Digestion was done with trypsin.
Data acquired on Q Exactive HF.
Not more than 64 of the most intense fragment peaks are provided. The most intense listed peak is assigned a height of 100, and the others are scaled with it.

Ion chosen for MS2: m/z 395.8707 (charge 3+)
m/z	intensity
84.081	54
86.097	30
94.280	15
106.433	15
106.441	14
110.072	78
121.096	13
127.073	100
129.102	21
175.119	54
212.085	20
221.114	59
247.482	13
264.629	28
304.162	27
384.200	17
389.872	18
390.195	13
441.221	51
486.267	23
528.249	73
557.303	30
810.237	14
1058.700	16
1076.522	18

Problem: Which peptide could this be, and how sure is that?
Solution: IRDTATSHER
Chance of being right: 0.99

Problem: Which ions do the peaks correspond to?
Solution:
86.097 immonium L/I
110.072 immonium H
175.119 y1
221.114 y3++
264.629 y4++
304.162 y2
389.872 prec-H2O+++
390.195 prec-NH3+++
441.221 y3
486.267 b4
528.249 y4
557.303 b5